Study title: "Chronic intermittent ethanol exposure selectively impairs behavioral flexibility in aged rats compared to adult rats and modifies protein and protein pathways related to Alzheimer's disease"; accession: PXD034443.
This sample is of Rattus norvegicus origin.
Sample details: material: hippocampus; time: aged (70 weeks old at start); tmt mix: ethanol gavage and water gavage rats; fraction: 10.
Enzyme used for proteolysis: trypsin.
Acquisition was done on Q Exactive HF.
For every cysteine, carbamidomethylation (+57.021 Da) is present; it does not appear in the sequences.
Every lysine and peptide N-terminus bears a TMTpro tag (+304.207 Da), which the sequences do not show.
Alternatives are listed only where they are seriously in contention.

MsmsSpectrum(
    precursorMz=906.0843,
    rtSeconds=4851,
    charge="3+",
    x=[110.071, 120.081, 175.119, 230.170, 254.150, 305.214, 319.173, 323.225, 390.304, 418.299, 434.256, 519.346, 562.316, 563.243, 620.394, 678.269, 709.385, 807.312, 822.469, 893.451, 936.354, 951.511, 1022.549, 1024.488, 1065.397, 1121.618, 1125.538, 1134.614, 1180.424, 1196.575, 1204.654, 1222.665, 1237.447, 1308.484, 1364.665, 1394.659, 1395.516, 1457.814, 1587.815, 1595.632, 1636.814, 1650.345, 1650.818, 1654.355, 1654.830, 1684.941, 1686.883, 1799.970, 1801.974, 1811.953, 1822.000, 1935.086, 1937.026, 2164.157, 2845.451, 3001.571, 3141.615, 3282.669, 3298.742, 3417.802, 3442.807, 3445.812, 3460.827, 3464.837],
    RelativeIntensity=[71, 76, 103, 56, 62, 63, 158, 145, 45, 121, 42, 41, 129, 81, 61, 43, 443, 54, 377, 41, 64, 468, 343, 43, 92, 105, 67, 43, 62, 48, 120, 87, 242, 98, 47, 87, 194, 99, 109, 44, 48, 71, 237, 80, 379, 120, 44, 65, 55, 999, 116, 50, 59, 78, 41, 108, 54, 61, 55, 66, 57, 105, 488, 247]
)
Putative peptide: EQFLEAVTVSAGDEEEDEDGSR (prob. 99%)
Modifications: only the fixed ones
Error: -0.3 ppm
Intensity explained: 42%
Cleavages seen: 19 of 21
Protein: Sodium/calcium exchanger 2 (Slc8a2, P48768)
Protein positions: 693-714
Neutral mass: 2715.231 Da
Order not fixed by the main ion series: E18-D19, G20-S21
Ion assignments:
951.51 b5
709.39 b3
822.47 b4
1022.55 b6
1237.45 y11
1395.52 y13
319.17 y3
562.32 b2
1204.65 b8-H2O
1121.62 b7
175.12 y1
1308.48 y12
1065.40 y9
1222.67 b8
563.24 y5
120.08 imm(F)
936.35 y8
305.21 tag ion
1180.42 y10
807.31 y7
1595.63 y15
678.27 y6
434.26 b1